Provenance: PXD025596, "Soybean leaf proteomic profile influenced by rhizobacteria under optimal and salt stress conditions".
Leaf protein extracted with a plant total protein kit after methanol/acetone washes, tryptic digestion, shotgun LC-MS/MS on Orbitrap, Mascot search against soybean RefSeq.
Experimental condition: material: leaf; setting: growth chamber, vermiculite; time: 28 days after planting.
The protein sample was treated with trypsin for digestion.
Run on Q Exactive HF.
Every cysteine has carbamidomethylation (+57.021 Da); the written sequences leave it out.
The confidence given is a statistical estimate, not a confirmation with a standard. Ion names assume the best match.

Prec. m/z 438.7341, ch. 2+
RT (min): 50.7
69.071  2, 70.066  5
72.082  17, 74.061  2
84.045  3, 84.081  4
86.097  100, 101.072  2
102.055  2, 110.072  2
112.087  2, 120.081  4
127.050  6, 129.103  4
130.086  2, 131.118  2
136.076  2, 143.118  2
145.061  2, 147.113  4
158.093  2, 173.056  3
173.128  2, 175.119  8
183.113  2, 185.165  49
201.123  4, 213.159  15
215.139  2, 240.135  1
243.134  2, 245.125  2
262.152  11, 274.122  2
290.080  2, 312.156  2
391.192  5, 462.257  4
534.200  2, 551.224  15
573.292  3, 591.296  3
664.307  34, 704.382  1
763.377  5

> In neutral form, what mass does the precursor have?
Evaluating 2 × (m/z − 1.00728) gives 875.454 Da.

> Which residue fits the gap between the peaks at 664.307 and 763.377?
The gap equals 99.070 and corresponds to valine (V), which has a residue mass of 99.068.

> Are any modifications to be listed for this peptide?
No reportable modification.

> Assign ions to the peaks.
[(175.119, "y1"), (262.152, "y2"), (391.192, "y3"), (551.224, "y4"), (664.307, "y5"), (763.377, "y6"), (213.159, "b2"), (158.093, "y1-NH3"), (245.125, "y2-NH3"), (534.200, "y4-NH3"), (185.165, "a2"), (274.122, "internal-LC"), (290.080, "internal-CE"), (72.082, "V immonium"), (84.045, "E-H2O immonium"), (86.097, "L/I immonium"), (102.055, "E immonium"), (112.087, "R-NH3 immonium")]

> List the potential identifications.
IVLCESR
Chance of being right: 0.99

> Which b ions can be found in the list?
b2.

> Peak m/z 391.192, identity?
m/z 391.192 is due to y3, that is, the last 3 residues (ESR), charge 1+.

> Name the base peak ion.
That's L/I immonium at m/z 86.097, in other words the immonium ion of leucine or isoleucine.